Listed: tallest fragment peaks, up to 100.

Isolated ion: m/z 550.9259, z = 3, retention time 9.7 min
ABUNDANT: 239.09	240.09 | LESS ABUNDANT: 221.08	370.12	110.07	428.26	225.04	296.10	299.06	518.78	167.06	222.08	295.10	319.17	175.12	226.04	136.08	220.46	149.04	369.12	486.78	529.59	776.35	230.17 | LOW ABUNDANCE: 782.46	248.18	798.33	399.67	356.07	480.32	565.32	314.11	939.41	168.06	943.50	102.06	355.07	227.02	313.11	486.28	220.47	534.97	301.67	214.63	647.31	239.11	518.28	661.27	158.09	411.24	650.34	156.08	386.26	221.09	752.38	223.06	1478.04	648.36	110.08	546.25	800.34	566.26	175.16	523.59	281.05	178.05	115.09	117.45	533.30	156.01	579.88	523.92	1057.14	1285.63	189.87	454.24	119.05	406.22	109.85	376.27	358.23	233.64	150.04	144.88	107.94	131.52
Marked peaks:
175.12	y1+
428.26	y4+
214.63	y4++
565.32	y5+
647.31	b3+
776.35	b4+
939.41	b5+
158.09	y1-NH3+
411.24	y4-NH3+
648.36	y6-CH4SO+
529.59	precursor-CH4SO+++
102.06	imm. E
110.07	imm. H
136.08	imm. Y
230.17	tag ion
Matches:
#1 (tmt)-EC(cam)QEYM(ox)HPGVR 98%
Modifications: a TMT 6/10/11-plex tag on the N-terminus, carbamidomethylation on C2 and oxidation on M6 | Elemental formula: C66[13C]4H108N19[15N]O22S2 | Bond coverage: 6 of 10

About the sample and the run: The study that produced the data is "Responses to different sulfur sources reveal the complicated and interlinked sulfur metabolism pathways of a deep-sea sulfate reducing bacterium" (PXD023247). Taxon: Oceanidesulfovibrio marinus. Sample details: run type: fraction series; strain: CS1; material: cells. Peptides were produced with trypsin as the protease. Instrument: Q Exactive Plus; fragmentation: HCD.